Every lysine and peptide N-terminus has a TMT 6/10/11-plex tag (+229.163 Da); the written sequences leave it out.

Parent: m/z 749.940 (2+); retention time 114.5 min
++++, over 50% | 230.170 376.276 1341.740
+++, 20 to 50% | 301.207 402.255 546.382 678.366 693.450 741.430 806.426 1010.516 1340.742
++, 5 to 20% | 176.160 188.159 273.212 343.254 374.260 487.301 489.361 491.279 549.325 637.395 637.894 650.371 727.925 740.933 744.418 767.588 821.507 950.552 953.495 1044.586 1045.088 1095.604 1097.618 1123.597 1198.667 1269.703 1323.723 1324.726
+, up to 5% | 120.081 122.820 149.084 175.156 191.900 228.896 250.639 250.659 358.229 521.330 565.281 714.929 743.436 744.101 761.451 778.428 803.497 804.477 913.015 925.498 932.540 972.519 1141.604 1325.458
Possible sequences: {"ATFEQFGIK": "high, 99%"}
Formula: C65[13C]8H113N13[15N]2O18
Intensity explained: 60%
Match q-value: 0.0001
Measured neutral mass: 1497.865 Da
Peaks accounted for: 120.081 = immonium F, 230.170 = intact tag, 273.212 = a1, 301.207 = b1, 374.260 = a2, 376.276 = y1, 402.255 = b2, 489.361 = y2, 521.330 = a3, 546.382 = y3, 549.325 = b3, 650.371 = a4, 678.366 = b4, 693.450 = y4, 740.933 = p-H2O 2+, 741.430 = p-NH3 2+, 778.428 = a5, 804.477 = y5-NH3, 806.426 = b5, 821.507 = y5, 925.498 = a6, 932.540 = y6-H2O, 950.552 = y6, 953.495 = b6, 1010.516 = b7, 1095.604 = a8, 1097.618 = y7, 1123.597 = b8, 1198.667 = y8

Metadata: Sample origin: Lacticaseibacillus rhamnosus. The study compares the proteomes of naturally secreted extracellular vesicles (EVs) and artificially generated cell-derived vesicles (CDVs) from a water kefir isolate of Lactobacillus rhamnosus. The vesicle types were also compared in antioxidant and anti-inflammatory cell assays. Six samples were TMT 6-plex labelled and pooled into one LC-MS/MS run. Vesicles lysed in 8 M urea, reduced with DTT, alkylated with iodoacetamide, trypsin digested, C18 desalted, TMT 6-plex labelled and pooled; nano-LC on PepMap C18 50 cm, 180 min gradient, Orbitrap Exploris 480. Recorded for this sample: strain: BS-Pro-8 (KCTC 15876BP); material: bacterial vesicles (extracellular vesicles and cell-derived vesicles, pooled); method: TMT 6-plex, nano-LC C18, Orbitrap Exploris 480; tmt channels: extracellular vesicles and cell-derived vesicles. The proteins were cleaved with trypsin. Precursors were fragmented using HCD.